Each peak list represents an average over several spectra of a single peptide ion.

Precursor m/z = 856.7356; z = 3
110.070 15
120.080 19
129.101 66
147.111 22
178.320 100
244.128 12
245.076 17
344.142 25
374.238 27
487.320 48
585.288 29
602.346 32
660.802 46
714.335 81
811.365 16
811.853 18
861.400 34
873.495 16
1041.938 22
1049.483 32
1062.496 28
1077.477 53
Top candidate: REDALEFSEKDWDDVMN[Deamidated]LNIK
Confidence: 0.98
Not ruled out: none
Share of listed intensity explained: 76%
Protein's organism: Escherichia coli
Order taken from the database: R1-L5, S8-E9, K10-D11, D14-M16, N19-I20
Assigned peaks: b6 = 714.335; y1-H2O = 129.101; b9 = 1077.477; y4 = 487.320; b11^2+ = 660.802; b7 = 861.400; y5 = 602.346; a9 = 1049.483; b5 = 585.288; y9 = 1062.496; y3 = 374.238; y1 = 147.111; imm. F = 120.080; b13^2+ isotope = 811.853; int(ED) = 245.076; b13^2+ = 811.365; int(KD) = 244.128

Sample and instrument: Species sampled: Escherichia coli. MS2 fragmentation method: HCD.